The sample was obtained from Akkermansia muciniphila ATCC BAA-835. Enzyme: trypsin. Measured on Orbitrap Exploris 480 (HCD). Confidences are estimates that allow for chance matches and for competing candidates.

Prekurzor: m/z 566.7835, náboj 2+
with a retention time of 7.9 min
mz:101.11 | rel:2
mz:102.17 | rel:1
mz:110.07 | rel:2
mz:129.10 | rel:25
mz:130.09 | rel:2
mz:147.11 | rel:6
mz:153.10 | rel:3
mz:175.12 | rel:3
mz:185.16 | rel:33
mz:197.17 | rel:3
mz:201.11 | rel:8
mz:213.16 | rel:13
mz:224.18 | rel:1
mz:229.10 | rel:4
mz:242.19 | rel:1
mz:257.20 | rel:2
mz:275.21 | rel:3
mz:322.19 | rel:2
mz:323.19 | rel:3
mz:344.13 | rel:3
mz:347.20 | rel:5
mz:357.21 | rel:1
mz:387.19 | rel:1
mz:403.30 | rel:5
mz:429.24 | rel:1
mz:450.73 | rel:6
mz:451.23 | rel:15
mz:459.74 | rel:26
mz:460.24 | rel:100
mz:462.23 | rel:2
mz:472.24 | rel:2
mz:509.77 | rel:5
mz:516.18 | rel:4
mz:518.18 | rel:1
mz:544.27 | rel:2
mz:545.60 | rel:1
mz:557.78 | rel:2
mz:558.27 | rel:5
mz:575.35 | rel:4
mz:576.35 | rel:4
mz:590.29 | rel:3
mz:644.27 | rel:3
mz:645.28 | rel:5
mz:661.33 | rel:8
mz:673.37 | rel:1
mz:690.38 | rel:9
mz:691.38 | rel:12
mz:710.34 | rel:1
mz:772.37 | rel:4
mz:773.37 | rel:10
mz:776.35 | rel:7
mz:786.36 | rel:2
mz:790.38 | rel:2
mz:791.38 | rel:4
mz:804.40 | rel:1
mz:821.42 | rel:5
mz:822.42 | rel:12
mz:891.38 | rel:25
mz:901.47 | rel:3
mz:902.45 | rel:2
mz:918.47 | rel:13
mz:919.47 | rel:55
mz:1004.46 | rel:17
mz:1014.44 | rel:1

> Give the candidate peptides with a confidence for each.
KLDDAQDATR (0.99)

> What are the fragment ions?
| m/z | ion |
|---|---|
| 891.38 | y8 |
| 1004.46 | y9 |
| 661.33 | y6 |
| 776.35 | y7 |
| 347.20 | y3 |
| 558.27 | p-NH3²⁺ |
| 175.12 | y1 |
| 590.29 | y5 |
| 472.24 | b4 |
| 557.78 | p-H2O²⁺ |
| 462.23 | y4 |
| 786.36 | b7 |
| 101.11 | a1 |
| 357.21 | b3 |
| 242.19 | b2 |
| 224.18 | b2-H2O |
Apparently also in the isolation window: IVPMDGDKKK, charge 2, m/z 565.82; its peaks: y1 147.11, b2 213.16, y2 275.21, y3 403.30, y5 575.35, y6 690.38, y7 821.42, y8 918.47